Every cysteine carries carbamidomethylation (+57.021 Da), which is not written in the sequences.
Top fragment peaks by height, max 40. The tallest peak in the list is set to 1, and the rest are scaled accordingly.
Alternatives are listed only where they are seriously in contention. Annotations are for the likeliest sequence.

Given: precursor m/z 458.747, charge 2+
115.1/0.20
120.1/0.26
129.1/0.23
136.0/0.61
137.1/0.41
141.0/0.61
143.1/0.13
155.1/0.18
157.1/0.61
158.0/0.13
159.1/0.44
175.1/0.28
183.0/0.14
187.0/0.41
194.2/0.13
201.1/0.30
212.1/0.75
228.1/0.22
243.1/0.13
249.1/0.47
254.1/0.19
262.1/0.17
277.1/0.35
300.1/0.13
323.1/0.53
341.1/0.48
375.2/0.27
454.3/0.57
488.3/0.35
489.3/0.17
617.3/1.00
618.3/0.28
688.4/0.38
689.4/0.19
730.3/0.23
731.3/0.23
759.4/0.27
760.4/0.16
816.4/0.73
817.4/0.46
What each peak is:
155.1 y1 +K[Label:13C(6)15N(2)]
212.1 y2 +G
341.1 y3 +E
454.3 y4 +L
228.1 y4(2+)
617.3 y5 +Y
730.3 y6 +L
187.0 b2 +AD
300.1 b3 +L
194.2 y2-H2O
159.1 a2
136.0 immonium Y
618.3 y5 isotope
Top candidate: ADLYLEGK[Label:13C(6)15N(2)]
Conf.: 99%
Modified residues: a heavy SILAC label on K8; Calculated mass: 915.4793 Da; Backbone bonds with an ion: 6 of 7; Source protein: Isoleucine--tRNA ligase, mitochondrial (IARS2, Q9NSE4); Position in protein: 618-625; Species: Homo sapiens

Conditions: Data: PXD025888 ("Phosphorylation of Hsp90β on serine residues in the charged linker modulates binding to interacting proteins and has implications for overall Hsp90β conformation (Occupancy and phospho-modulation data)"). Sample from Homo sapiens. The mass spectrometer was Orbitrap Fusion. MS2 resolution: low (0.5 m/z tolerance).